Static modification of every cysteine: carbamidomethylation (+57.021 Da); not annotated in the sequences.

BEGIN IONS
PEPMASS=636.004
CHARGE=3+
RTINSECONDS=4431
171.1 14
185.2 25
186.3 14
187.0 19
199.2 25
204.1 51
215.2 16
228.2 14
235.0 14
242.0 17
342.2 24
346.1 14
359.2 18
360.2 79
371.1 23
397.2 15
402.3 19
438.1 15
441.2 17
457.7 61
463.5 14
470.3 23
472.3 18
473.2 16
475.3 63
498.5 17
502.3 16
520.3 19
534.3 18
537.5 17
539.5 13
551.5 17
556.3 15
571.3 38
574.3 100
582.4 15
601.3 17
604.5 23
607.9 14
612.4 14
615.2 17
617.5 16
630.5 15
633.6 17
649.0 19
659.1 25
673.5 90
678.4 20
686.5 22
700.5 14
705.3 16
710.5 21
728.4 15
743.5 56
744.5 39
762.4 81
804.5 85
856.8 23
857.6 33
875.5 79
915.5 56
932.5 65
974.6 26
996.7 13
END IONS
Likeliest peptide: no confident match
Observed mass: 1904.990 Da

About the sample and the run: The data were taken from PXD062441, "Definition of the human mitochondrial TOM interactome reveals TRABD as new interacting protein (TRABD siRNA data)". This one is from Homo sapiens. The sample: strain: HEK293 Flp-In T-REx; material: whole cell lysate; medium: SILAC DMEM high glucose with 10% dialyzed FBS; time: 72 h after siRNA transfection; silac mix: TRABD siRNA versus non-targeting siRNA. The proteins had been digested by trypsin. Instrument: Orbitrap Ascend, HCD. MS2 resolution: low (0.5 m/z tolerance).